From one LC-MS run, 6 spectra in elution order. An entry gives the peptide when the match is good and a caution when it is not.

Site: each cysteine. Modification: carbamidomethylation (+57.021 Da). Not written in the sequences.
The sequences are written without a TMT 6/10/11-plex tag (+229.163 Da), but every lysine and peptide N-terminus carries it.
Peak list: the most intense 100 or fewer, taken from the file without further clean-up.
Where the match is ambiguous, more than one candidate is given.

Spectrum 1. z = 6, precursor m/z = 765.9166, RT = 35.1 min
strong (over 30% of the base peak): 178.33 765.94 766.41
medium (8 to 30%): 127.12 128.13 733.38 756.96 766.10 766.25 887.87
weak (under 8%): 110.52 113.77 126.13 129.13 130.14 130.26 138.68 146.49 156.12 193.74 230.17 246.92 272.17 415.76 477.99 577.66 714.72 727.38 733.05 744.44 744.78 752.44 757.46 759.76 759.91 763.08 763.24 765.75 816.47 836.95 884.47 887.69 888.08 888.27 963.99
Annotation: -
Candidate: no confident match
Precursor neutral mass: 4589.456 Da

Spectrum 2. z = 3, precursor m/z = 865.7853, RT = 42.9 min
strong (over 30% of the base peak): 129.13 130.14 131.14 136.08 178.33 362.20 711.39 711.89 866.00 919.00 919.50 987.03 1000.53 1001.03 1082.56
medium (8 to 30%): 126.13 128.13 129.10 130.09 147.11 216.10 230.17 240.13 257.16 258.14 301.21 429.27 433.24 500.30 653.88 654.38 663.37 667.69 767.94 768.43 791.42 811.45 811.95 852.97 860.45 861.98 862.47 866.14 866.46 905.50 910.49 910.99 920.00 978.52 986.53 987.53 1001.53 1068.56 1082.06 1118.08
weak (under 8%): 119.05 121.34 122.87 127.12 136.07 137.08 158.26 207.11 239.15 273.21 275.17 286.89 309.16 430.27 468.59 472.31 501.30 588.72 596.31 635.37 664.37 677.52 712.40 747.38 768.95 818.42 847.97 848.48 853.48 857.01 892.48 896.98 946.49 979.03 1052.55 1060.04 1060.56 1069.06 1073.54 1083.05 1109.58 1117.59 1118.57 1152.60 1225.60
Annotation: -
Candidate: not identified
Precursor neutral mass: 2594.334 Da

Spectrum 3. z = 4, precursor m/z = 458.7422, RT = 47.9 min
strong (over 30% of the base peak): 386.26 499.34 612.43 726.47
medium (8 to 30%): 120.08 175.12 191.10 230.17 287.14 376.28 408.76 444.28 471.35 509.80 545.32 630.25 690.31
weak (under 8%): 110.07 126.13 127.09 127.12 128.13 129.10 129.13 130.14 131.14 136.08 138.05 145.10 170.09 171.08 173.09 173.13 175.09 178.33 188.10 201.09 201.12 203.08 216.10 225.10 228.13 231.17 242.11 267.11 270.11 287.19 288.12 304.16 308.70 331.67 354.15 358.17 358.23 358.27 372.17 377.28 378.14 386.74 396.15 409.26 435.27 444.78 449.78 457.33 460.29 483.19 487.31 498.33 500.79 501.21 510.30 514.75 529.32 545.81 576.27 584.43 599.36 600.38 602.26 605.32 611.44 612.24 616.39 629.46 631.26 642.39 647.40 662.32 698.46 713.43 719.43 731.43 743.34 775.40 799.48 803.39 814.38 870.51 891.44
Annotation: -
Candidate: no confident match
Precursor neutral mass: 1830.940 Da

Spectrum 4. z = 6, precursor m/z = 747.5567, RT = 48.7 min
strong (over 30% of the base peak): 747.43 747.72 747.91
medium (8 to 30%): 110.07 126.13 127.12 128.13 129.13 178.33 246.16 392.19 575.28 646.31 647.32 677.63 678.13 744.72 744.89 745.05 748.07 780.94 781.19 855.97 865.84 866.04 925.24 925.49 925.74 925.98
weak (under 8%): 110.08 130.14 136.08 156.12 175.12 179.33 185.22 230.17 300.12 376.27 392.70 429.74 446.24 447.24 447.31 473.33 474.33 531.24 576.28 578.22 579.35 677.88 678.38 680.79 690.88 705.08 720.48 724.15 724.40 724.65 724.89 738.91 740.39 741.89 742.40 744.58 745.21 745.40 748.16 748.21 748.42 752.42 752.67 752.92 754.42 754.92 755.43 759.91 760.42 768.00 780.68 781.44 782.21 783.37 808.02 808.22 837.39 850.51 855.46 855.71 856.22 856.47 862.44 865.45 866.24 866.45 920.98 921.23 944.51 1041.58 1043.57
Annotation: -
Candidate: none found
Precursor neutral mass: 4479.297 Da

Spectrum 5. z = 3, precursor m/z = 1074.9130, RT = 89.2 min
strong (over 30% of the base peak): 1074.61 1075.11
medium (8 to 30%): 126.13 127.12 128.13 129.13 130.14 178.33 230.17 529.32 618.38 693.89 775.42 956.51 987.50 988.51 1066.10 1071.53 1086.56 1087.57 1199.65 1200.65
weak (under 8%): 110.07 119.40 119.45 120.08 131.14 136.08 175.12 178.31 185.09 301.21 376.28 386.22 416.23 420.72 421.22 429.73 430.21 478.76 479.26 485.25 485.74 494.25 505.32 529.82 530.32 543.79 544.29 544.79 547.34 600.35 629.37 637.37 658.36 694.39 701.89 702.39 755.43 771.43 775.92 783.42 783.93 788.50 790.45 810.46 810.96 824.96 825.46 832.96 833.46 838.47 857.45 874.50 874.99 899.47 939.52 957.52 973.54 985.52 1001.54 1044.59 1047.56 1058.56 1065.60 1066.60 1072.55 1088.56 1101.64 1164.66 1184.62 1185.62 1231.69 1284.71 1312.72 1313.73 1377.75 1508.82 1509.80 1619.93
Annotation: -
Candidate: no confident match
Precursor neutral mass: 3221.717 Da

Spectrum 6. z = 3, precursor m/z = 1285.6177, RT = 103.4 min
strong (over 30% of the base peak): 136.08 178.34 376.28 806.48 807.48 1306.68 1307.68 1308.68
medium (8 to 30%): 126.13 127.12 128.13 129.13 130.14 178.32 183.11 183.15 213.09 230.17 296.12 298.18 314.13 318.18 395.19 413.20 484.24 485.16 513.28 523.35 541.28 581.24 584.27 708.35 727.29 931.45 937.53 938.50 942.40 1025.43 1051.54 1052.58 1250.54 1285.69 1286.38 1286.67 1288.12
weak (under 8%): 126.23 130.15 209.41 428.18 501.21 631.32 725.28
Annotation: -
Candidate: unassigned
Precursor neutral mass: 3853.831 Da

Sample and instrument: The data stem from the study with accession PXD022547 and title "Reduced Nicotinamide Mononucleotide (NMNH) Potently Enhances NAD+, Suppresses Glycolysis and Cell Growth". Sample from Homo sapiens. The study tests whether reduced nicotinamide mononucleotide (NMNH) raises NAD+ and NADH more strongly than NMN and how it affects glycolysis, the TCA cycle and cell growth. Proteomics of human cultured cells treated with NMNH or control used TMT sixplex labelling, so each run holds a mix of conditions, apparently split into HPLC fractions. Sample conditions: material: cultured cells. Digested with trypsin. Acquisition details: instrument Orbitrap Fusion Lumos, fragmentation HCD.